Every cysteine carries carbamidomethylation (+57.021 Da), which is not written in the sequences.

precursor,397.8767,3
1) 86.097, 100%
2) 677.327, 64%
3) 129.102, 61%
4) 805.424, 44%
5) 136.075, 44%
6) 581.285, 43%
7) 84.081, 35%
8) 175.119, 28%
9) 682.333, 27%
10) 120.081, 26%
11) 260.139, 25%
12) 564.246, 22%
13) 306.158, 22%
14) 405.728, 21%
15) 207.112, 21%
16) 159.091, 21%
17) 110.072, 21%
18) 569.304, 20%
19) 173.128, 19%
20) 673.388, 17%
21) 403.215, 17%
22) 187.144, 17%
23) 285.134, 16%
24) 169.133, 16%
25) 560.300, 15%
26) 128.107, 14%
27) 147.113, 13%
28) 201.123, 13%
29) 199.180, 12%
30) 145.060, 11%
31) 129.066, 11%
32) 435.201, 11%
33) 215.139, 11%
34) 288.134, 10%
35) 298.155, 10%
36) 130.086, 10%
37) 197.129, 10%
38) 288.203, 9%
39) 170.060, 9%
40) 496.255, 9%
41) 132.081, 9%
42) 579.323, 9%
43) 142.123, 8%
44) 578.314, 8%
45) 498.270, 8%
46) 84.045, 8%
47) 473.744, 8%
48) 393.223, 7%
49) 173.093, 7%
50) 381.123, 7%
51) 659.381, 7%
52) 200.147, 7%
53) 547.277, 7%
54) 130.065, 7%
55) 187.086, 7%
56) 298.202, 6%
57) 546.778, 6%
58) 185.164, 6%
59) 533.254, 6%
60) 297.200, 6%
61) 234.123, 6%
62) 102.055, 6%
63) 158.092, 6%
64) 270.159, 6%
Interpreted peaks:
| m/z | ion |
|---|---|
| 175.119 | y1 +R |
| 306.158 | y2 +M |
| 435.201 | y3 +E |
| 564.246 | y4 +E |
| 677.327 | y5 +L |
| 805.424 | y6 +K |
| 403.215 | y6++ |
| 496.255 | y7++ +W |
| 546.778 | y8++ +T |
| 201.123 | b2 +VT |
| 158.092 | y1-NH3 |
| 498.270 | b4-NH3 |
| 173.128 | a2 |
| 84.045 | imm(E-H2O) |
| 84.081 | imm(K-NH3) |
| 86.097 | imm(L/I) |
| 102.055 | imm(E) |
| 159.091 | imm(W) |
| 547.277 | y8++ iso1 |
Sequence: VTWKLEEMR - firm
Modifications: none
Elemental formula: C53H86N14O15S
Precursor error: -2.9 ppm
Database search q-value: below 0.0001
From protein: Titin (Ttn, A2ASS6)
Species: Mus musculus
Residues the ladder does not order: none

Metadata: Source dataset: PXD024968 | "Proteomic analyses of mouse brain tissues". The origin of the sample is Mus musculus. The peptides result from digestion with trypsin. Instrument = Q Exactive HF; fragmentation = HCD.